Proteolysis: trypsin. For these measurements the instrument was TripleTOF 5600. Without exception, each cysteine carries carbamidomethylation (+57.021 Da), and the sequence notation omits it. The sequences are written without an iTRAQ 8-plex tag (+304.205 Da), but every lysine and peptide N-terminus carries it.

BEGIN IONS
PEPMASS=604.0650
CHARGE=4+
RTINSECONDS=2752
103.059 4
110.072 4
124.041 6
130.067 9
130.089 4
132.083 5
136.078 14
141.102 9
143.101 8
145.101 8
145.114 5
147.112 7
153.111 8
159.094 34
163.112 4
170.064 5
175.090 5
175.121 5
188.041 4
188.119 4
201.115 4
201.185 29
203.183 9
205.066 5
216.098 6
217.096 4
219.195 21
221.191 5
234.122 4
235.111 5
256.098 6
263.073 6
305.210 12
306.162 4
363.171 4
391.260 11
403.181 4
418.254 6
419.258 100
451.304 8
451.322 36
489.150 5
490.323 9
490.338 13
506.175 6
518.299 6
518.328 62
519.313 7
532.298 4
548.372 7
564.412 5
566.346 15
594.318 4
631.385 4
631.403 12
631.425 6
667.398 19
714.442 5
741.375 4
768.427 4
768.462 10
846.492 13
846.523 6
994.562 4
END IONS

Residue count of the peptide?
15 residues long.

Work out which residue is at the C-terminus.
Lysine (K)

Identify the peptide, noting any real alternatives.
NVLTNFWGM[+15.9949]DFTTDK (confidence 0.98)

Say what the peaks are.
  451.322 y1
  566.346 y2
  667.398 y3
  768.427 y4
  419.258 b1
  518.328 b2
  631.403 b3
  846.492 b5
  714.442 b4-H2O
  391.260 a1
  490.323 a2
  205.066 internal-GM[+15.9949]
  216.098 internal-TN
  263.073 internal-M[+15.9949]D
  363.171 internal-TNF
  506.175 internal-WGM[+15.9949]D
  159.094 imm(W)

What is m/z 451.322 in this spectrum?
m/z 451.322 is y1: the last residue (K), charge 1+.

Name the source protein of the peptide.
Small ribosomal subunit protein eS1 (Ahy_B04g069428, A0A444ZCL6), residues 95 to 109 (not unique: other genes encoding it, 4).

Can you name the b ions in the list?
b1, b2, b3 and b5.